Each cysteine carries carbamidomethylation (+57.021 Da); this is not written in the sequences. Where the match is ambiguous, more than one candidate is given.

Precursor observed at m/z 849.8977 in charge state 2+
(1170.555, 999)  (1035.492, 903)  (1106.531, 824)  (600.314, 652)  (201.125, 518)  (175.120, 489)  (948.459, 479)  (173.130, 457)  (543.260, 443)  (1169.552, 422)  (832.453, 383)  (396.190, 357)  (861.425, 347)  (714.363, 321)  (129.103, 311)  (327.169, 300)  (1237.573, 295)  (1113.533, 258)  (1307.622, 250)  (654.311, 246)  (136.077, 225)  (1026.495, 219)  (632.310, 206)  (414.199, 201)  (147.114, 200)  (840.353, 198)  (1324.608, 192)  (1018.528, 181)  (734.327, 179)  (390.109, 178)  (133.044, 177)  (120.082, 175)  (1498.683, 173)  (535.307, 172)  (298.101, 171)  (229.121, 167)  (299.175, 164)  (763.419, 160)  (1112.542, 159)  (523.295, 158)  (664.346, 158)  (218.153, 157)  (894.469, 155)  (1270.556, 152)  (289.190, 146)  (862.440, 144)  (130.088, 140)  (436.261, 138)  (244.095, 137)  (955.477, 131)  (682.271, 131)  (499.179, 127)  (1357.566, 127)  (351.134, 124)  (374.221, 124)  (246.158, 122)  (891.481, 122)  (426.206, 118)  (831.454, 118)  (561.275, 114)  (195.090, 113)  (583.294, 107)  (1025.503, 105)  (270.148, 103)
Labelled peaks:
- 175.120: y(1) +R
- 246.158: y(2) +A
- 374.221: y(3) +Q
- 600.314: y(5) +PE
- 714.363: y(6) +N
- 861.425: y(7) +F
- 948.459: y(8) +S
- 1035.492: y(9) +S
- 1106.531: y(10) +A
- 1237.573: y(11) +M
- 1324.608: y(12) +S
- 1498.683: y(14) +SS
- 201.125: b(2) +SI
- 583.294: y(5)-NH3
- 270.148: b(3)-H2O
- 173.130: a(2)
- 120.082: immonium F
Interpretation: SISSSMASSFNPEQAR (firm)
PTMs: none | Monoisotopic mass: 1697.7679 Da | Mass error: +7.6 ppm | Intensity explained: 39% | Cleavages seen: 12 of 15 | Order not shown by the fragments: S1-I2, P12-E13

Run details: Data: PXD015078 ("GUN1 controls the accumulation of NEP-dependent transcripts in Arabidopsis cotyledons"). Organism of origin: Arabidopsis thaliana. Experimental condition: strain: Col-0; genotype: wild type; material: seedlings (cotyledons); treatment: lincomycin; time: 6 days after sowing; extract: soluble protein fraction. The digesting enzyme was trypsin. The data come from Q Exactive.